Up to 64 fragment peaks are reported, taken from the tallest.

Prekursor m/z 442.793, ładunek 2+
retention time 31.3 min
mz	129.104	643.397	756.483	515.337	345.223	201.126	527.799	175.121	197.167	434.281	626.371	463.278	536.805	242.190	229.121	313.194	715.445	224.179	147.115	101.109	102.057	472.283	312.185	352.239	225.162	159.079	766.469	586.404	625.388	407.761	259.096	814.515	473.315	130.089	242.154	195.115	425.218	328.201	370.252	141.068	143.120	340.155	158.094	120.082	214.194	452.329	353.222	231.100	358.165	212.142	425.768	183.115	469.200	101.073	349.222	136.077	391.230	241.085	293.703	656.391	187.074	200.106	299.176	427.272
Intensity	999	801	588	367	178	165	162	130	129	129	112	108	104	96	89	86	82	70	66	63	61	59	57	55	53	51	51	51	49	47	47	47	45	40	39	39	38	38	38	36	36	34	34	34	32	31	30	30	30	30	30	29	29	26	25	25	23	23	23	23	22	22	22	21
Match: KLQAVGLR
Est. probability: 99%
Chemical formula: C39H73N13O10; Calculated mass: 883.5603 Da; Explained intensity: 46%; Cleavages seen: 4 of 7; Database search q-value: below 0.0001; Observed mass: 883.571 Da; Residues the ladder does not order: A4-L7
Marked peaks: 643.397 y6, 756.483 y7, 515.337 y5, 175.121 y1, 434.281 prec-NH3++, 626.371 y6-NH3, 242.190 b2, 224.179 b2-H2O, 101.109 a1, 352.239 b3-H2O, 225.162 b2-NH3, 242.154 internal LQ, 328.201 y3-NH3, 370.252 b3, 158.094 y1-NH3, 214.194 a2, 353.222 b3-NH3, 212.142 b4-H2O++, 101.073 Imm-Q, 200.106 internal QA, 299.176 internal QAV, 427.272 y4-NH3

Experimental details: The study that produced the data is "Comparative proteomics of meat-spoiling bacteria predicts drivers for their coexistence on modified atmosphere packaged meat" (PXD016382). Sample conditions: material: bacterial cells; medium: meat simulation medium; time: exponential growth phase. Proteins were cut into peptides with trypsin. Fragment spectra were generated by HCD and measured on Q Exactive HF-X.